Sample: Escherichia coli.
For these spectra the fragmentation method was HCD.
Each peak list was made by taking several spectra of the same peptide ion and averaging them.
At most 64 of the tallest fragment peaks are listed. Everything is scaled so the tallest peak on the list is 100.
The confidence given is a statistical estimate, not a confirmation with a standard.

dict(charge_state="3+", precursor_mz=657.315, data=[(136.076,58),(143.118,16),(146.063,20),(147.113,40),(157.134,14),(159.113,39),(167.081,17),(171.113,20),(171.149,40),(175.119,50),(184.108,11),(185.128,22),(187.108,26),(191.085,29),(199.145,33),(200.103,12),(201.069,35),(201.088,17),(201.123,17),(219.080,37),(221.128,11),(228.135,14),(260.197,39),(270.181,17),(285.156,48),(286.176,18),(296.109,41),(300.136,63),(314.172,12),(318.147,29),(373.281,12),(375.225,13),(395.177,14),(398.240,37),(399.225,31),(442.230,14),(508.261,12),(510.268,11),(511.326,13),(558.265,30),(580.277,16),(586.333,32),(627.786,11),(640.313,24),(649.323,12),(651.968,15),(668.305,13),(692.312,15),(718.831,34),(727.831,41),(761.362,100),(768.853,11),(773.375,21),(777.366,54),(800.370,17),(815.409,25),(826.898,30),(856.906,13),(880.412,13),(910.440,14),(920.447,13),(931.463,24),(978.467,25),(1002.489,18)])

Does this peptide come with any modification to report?
Yep: methylthio (MMTS) blocking on C16.

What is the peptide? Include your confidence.
  MSVVVAENTEHHQLVC(+45.99)K [99%]

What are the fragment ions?
ion	m/z
y1	147.113
y2	296.109
y3	395.177
y4	508.261
y6	773.375
y7	910.440
y10++	627.786
y11++	692.312
y12++	727.831
y13++	777.366
y14++	826.898
b2	219.080
b3	318.147
b9	931.463
y12-H2O++	718.831
y13-NH3++	768.853
b2-H2O	201.069
b3-H2O	300.136
a2	191.085
VVA internal	270.181
SVV internal	286.176
VVAE internal	399.225

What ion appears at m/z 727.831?
You are looking at y12++ at m/z 727.831, which corresponds to the last 12 residues (AENTEHHQLVCK), charge 2+.

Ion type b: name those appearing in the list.
b2, b3 and b9.

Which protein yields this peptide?
Magnesium-transporting ATPase, P-type 1 (mgtA, P0ABB8), residues 452 to 468.

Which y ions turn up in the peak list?
y1, y2, y3, y4, y6, y7, y10, y11, y12, y13 and y14.